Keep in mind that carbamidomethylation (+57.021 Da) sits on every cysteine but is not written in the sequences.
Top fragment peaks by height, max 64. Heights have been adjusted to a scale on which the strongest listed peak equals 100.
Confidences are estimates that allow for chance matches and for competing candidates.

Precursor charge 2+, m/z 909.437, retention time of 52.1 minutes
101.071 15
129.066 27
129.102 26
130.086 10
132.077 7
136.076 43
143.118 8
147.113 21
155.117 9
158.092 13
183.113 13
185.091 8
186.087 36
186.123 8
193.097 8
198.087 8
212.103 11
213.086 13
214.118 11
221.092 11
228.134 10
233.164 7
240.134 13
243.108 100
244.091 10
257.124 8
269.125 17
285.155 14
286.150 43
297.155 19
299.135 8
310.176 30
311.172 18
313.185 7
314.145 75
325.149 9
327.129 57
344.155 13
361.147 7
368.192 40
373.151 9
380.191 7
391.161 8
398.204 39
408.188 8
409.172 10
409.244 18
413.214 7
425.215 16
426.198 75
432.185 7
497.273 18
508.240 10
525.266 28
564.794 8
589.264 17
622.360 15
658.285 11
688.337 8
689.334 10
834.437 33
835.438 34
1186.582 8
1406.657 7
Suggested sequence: GANAVGYTSYPDNVVYK
Reliability: 99%
Other contenders: none
Chemical formula: C82H120N20O27
Calculated monoisotopic mass: 1816.8632 Da
Share of listed intensity explained: 58%
Cleavages seen: 9 of 16
Explained peaks:
| m/z | ion |
|---|---|
| 101.071 | a2 |
| 129.066 | b2 |
| 129.102 | y1-H2O |
| 130.086 | y1-NH3 |
| 136.076 | immonium Y |
| 147.113 | y1 |
| 228.134 | int. AVG |
| 243.108 | b3 |
| 257.124 | int. ANA |
| 285.155 | int. NAV |
| 286.150 | a4 |
| 310.176 | y2 |
| 313.185 | int. NVV |
| 314.145 | b4 |
| 327.129 | int. PDN |
| 409.172 | int. GYTS |
| 409.244 | y3 |
| 413.214 | b5 |
| 426.198 | int. PDNV |
| 525.266 | int. PDNVV |
| 622.360 | y5 |
| 834.437 | y7 |
| 835.438 | y7 isotope |

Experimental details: Material from Drosophila melanogaster was analysed. The sample: extract: affinity pull-down. Peptides were generated by digestion with trypsin. Spectra were recorded on Q Exactive using HCD fragmentation.